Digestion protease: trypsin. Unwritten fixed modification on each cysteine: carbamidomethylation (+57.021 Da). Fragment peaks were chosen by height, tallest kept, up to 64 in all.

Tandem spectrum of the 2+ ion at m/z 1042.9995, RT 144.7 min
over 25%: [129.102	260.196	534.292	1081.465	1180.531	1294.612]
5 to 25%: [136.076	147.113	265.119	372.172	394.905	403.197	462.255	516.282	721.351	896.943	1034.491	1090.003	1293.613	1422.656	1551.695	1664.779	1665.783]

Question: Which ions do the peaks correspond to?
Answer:
| m/z | ion |
|---|---|
| 147.113 | y_1 |
| 260.196 | y_2 |
| 462.255 | y_4 |
| 721.351 | y_6 |
| 1081.465 | y_9 |
| 1180.531 | y_10 |
| 1293.613 | y_11 |
| 1422.656 | y_12 |
| 1551.695 | y_13 |
| 1664.779 | y_14 |
| 896.943 | y_15(2+) |
| 534.292 | b_4 |
| 129.102 | y_1-18 |
| 403.197 | b_3-18 |
| 516.282 | b_4-18 |
| 265.119 | a_2 |
| 1034.491 | parent-17(2+) |
| 136.076 | Imm-Y |
| 1665.783 | y_14 iso1 |

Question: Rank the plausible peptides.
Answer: EYKLEELVNDMMQSDLK
ID confidence: 99%